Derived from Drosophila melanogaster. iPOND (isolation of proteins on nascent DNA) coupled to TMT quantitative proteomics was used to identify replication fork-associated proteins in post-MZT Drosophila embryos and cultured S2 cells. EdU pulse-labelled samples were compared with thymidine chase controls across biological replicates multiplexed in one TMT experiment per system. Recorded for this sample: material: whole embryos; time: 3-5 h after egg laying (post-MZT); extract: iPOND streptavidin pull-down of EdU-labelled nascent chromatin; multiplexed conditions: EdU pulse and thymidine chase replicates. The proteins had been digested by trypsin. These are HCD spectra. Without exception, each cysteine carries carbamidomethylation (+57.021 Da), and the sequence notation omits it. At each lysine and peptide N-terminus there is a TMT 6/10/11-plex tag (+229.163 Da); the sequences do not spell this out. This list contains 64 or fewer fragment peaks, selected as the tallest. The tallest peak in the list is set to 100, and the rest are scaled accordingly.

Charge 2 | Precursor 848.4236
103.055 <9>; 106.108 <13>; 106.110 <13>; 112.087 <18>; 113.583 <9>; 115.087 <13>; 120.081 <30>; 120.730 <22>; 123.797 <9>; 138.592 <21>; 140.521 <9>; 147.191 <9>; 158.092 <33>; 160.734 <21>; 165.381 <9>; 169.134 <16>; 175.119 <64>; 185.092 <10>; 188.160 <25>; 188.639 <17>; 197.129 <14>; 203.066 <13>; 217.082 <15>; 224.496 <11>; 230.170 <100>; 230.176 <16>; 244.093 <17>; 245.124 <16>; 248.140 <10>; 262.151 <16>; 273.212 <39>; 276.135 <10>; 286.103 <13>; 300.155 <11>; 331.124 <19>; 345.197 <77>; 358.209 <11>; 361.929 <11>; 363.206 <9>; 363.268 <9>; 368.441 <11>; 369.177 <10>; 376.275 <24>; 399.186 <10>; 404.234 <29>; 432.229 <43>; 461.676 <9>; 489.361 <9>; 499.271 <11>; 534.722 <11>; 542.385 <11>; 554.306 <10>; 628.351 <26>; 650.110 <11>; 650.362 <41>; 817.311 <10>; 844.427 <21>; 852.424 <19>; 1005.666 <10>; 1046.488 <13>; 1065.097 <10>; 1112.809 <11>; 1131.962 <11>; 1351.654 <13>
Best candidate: DSPVTDSDQFLSR (prob. 0.99)
Modifications: only the fixed ones
Elemental formula: C69[13C]4H115N18[15N]O27
Theoretical neutral mass: 1694.8314 Da
Error: +0.7 ppm
Order taken from the database: P3-V4, T5-D6, S7-D8, Q9-L11
Identified fragments:
103.055 <9> = unassigned; 106.108 <13> = unassigned; 106.110 <13> = unassigned; 112.087 <18> = imm(R-NH3); 113.583 <9> = unassigned; 115.087 <13> = unassigned; 120.081 <30> = imm(F); 120.730 <22> = unassigned; 123.797 <9> = unassigned; 138.592 <21> = unassigned; 140.521 <9> = unassigned; 147.191 <9> = unassigned; 158.092 <33> = y1-NH3; 160.734 <21> = unassigned; 165.381 <9> = unassigned; 169.134 <16> = unassigned; 175.119 <64> = y1; 185.092 <10> = unassigned; 188.160 <25> = unassigned; 188.639 <17> = unassigned; 197.129 <14> = unassigned; 203.066 <13> = unassigned; 217.082 <15> = unassigned; 224.496 <11> = unassigned; 230.170 <100> = intact tag; 230.176 <16> = unassigned; 244.093 <17> = unassigned; 245.124 <16> = y2-NH3; 248.140 <10> = unassigned; 262.151 <16> = y2; 273.212 <39> = unassigned; 276.135 <10> = unassigned; 286.103 <13> = unassigned; 300.155 <11> = unassigned; 331.124 <19> = int. SDQ; 345.197 <77> = b1; 358.209 <11> = y3-NH3; 361.929 <11> = unassigned; 363.206 <9> = unassigned; 363.268 <9> = unassigned; 368.441 <11> = unassigned; 369.177 <10> = unassigned; 376.275 <24> = unassigned; 399.186 <10> = unassigned; 404.234 <29> = a2; 432.229 <43> = b2; 461.676 <9> = unassigned; 489.361 <9> = unassigned; 499.271 <11> = unassigned; 534.722 <11> = unassigned; 542.385 <11> = unassigned; 554.306 <10> = unassigned; 628.351 <26> = b4; 650.110 <11> = unassigned; 650.362 <41> = y5; 817.311 <10> = unassigned; 844.427 <21> = b6; 852.424 <19> = y7; 1005.666 <10> = unassigned; 1046.488 <13> = b8; 1065.097 <10> = unassigned; 1112.809 <11> = unassigned; 1131.962 <11> = unassigned; 1351.654 <13> = y12